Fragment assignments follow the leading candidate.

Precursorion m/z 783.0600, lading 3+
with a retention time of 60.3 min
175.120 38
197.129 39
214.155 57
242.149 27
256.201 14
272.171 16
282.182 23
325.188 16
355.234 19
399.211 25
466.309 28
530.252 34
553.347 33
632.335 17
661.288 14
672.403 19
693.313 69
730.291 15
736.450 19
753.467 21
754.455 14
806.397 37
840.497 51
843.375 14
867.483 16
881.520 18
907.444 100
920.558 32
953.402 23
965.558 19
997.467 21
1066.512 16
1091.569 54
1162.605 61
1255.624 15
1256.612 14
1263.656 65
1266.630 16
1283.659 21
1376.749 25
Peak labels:
mz,ion
175.12,y1 +R
399.21,y3 +SH
530.25,y4 +M
693.31,y5 +Y
806.40,y6 +L
907.44,y7 +T
1091.57,y8 +K(+56.03)
1162.61,y9 +A
1263.66,y10 +T
632.34,y10^2
1376.75,y11 +L
242.15,b2 +QL
355.23,b3 +L
843.38,b7
1256.61,b11
1066.51,b9-H2O
214.16,a2
Likeliest peptide: QLLDDEEQLTAK(+56.03)TLYMSHR, fairly confident
Molecular formula: C101H163N27O35S; Calculated mass: 2346.1526 Da; Source protein: Extended synaptotagmin-1 (ESYT1, Q9BSJ8); Residues the ladder does not order: Q1-L2, D4-E7, S17-H18

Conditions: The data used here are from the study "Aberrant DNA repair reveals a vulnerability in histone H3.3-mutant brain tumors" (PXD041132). The specimen is from Homo sapiens. Conditions of this sample: strain: U2OS; material: cells (histone gel bands from total extract). Digestion enzyme: trypsin. MS instrument: Q Exactive HF | fragmentation: HCD.